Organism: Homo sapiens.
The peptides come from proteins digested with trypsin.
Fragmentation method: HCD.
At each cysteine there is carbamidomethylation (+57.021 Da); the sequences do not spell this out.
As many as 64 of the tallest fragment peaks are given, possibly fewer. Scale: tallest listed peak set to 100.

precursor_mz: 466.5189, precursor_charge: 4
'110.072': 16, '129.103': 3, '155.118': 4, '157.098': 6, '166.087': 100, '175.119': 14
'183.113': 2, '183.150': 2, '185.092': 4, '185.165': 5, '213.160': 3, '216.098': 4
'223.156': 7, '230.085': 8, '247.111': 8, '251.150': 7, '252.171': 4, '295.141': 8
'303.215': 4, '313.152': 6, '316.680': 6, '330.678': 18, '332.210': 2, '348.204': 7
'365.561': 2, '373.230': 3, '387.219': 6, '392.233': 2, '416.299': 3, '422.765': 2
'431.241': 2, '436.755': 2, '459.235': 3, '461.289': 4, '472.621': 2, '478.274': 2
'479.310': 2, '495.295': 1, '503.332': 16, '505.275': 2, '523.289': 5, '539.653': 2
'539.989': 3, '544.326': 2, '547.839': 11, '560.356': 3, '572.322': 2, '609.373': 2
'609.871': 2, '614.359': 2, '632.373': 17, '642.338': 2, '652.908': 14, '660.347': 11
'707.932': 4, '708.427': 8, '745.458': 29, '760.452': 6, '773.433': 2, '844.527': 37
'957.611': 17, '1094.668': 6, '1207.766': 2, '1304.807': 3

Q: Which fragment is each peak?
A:
175.119,y1
303.215,y2
416.299,y3
503.332,y4
252.171,y4²⁺
632.373,y5
745.458,y6
373.230,y6²⁺
844.527,y7
422.765,y7²⁺
957.611,y8
479.310,y8²⁺
1094.668,y9
547.839,y9²⁺
365.561,y9³⁺
1207.766,y10
1304.807,y11
652.908,y11²⁺
760.452,y13²⁺
539.653,y14³⁺
247.111,b2
614.359,y5-H2O
707.932,y12-H2O²⁺
708.427,y12-NH3²⁺
183.113,b2-CH4SO
157.098,PS-CO internal
185.092,PS internal
185.165,IV-CO internal
213.160,IV internal
216.098,SQ internal
223.156,LH-CO internal
251.150,LH internal
295.141,PSQ-H2O internal
313.152,PSQ internal
348.204,PLH internal
461.289,PLHI internal
523.289,PSQPL internal
560.356,PLHIV internal
660.347,PSQPLH internal
110.072,immonium H
539.989,y14³⁺ 13C

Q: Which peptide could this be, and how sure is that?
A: VM[Oxidation]PSQPLHIVLESLKR (0.99)

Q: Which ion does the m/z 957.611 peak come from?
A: m/z 957.611 is assigned as y8, that is, the last 8 residues (IVLESLKR), charge 1+.